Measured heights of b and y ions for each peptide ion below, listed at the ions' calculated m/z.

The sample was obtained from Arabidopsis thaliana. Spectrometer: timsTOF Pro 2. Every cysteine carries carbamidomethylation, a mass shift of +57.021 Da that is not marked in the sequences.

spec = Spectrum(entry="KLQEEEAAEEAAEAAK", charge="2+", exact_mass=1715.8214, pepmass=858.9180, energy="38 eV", mass=[289.187, 370.245, 489.267, 499.287, 689.346, 757.373, 818.389, 828.410, 889.426, 899.447, 960.463, 1028.490, 1089.506, 1218.548, 1228.569, 1299.606, 1347.591], height=[0.692, 1.000, 0.492, 0.762, 0.815, 0.592, 0.577, 0.723, 0.154, 0.631, 0.677, 0.546, 0.639, 0.269, 0.446, 0.354, 0.385], label=["y3", "b3", "y5", "b4", "y7", "b6", "y8", "b7", "y9", "b8", "y10", "b9", "y11", "y12", "b11", "b12", "y13"])

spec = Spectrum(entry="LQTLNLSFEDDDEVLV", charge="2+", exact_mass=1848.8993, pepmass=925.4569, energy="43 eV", mass=[231.170, 456.282, 570.325, 683.409, 770.441, 917.509, 1161.579, 1520.675], height=[1.000, 0.335, 0.308, 0.511, 0.896, 0.539, 0.357, 0.428], label=["y2", "b4", "b5", "b6", "b7", "b8", "b10", "b13"])

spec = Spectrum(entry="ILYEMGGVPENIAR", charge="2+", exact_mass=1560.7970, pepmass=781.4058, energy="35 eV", mass=[227.175, 519.281, 602.326, 650.322, 699.378, 798.447, 855.468, 863.433, 912.490, 960.486, 1043.530, 1172.573, 1316.656, 1335.636], height=[0.456, 0.049, 0.549, 0.441, 0.549, 0.427, 0.500, 0.309, 0.588, 0.323, 1.000, 0.338, 0.397, 0.245], label=["b2", "b4", "y5", "b5", "y6", "y7", "y8", "b8", "y9", "b9", "y10", "y11", "b12", "y12"])

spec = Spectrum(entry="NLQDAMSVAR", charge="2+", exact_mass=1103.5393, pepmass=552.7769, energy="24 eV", mass=[228.134, 356.193, 432.257, 471.220, 542.257, 563.297, 634.334, 749.361, 877.420, 990.504], height=[0.340, 0.512, 0.300, 0.228, 0.680, 0.324, 0.900, 1.000, 0.704, 0.296], label=["b2", "b3", "y4", "b4", "b5", "y5", "y6", "y7", "y8", "y9"])

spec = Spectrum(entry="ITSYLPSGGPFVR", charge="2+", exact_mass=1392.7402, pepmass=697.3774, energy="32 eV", mass=[302.171, 465.234, 578.318, 632.352, 719.383, 816.436, 876.446, 929.520, 1092.584], height=[0.375, 0.342, 0.561, 0.463, 0.215, 1.000, 0.371, 0.439, 0.449], label=["b3", "b4", "b5", "y6", "y7", "y8", "b9", "y9", "y10"])